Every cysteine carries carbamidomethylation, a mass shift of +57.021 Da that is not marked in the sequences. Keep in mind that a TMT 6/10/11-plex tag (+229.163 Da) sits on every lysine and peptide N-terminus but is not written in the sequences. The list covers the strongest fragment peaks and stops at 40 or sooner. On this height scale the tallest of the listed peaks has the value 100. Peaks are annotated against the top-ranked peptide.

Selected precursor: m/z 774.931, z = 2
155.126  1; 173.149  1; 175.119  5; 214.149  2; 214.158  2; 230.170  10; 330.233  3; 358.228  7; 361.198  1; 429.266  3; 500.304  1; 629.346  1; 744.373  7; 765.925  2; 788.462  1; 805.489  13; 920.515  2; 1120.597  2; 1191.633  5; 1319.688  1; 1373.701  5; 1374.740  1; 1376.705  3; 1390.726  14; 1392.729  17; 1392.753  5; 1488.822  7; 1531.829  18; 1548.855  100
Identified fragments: 175.12 -> y1 +R; 361.20 -> y2 +W; 805.49 -> y4 +KS; 920.52 -> y5 +D; 1120.60 -> y7 +AE; 1191.63 -> y8 +A; 358.23 -> b1 +Q; 429.27 -> b2 +A; 500.30 -> b3 +A; 629.35 -> b4 +E; 744.37 -> b5 +D; 1374.74 -> b8 +KSW; 788.46 -> y4-17; 330.23 -> a1; 765.93 -> precursor-18(2+); 1548.86 -> precursor; 230.17 -> tag ion
Matches: {"QAAEDKSWR": 0.99}
Elemental formula: C62[13C]8H111N17[15N]2O20
Explained intensity: 69%
Cleavages seen: 7 of 8
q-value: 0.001
Residues whose order the peaks leave open: K6-S7

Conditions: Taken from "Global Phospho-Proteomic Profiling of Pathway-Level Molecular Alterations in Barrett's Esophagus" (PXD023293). The biological material was derived from Homo sapiens. Recorded for this sample: material: esophageal biopsy; multiplexed: Barrett's esophagus, paired adjacent normal and non-Barrett's control biopsies. Enzyme: trypsin. Instrument | Q Exactive HF-X. Multiply charged fragments may be listed at their singly charged m/z, since the data were charge-deconvoluted.